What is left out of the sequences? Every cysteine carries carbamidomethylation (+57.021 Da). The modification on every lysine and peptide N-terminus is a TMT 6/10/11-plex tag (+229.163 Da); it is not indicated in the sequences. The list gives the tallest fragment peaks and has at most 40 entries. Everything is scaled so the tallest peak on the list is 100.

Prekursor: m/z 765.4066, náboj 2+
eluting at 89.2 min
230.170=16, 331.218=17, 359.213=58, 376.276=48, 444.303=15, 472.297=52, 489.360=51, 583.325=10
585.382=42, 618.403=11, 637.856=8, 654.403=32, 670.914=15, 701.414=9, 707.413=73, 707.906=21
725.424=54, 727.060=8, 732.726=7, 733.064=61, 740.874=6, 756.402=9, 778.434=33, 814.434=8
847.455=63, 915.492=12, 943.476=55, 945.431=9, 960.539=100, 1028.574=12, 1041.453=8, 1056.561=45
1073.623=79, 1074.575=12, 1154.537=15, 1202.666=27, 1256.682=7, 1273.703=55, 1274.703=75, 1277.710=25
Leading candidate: EILS[+79.9663]CEIK
Conf.: 99%
Mods: phosphorylation on S4
Formula: C58[13C]8H115N12[15N]2O22PS
Calculated monoisotopic mass: 1528.7978 Da
Precursor error: +0.6 ppm
Explained intensity: 61%
Protein: Multidrug resistance-associated protein 2 (PF3D7_1229100, Q8I5C7)
Residues: 1207-1214
Order not fixed by the main ion series: none
Peak labels: 376.28 = y(1) +K; 489.36 = y(2) +I; 618.40 = y(3) +E; 778.43 = y(4) +C; 945.43 = y(5) +S[+79.9663]; 359.21 = b(1) +E; 472.30 = b(2) +I; 585.38 = b(3) +L; 1041.45 = b(6) +S[+79.9663]CE; 1154.54 = b(7) +I; 847.46 = y(5)-H3PO4; 960.54 = y(6)-H3PO4; 1073.62 = y(7)-H3PO4; 654.40 = b(4)-H3PO4; 814.43 = b(5)-H3PO4; 943.48 = b(6)-H3PO4; 1056.56 = b(7)-H3PO4; 331.22 = a(1); 444.30 = a(2); 756.40 = p-H2O 2+; 230.17 = intact tag

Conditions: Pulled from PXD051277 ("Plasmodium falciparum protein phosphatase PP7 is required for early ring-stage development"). The sample derives from Plasmodium falciparum 3D7. The sample: strain: 3D7 DiCre PP7-HA:loxP; material: schizonts (saponin-lysed parasite pellet); medium: RPMI 1640 with Albumax II in human erythrocytes; extract: SMOAC phosphopeptide enrichment, basic reversed-phase fractionation; tmt channels: vehicle (DMSO) vs rapamycin-induced PP7 disruption, 5 each; fraction: fraction 4. Peptides were produced with trypsin as the protease. Recorded with CID fragmentation (instrument: Orbitrap Eclipse).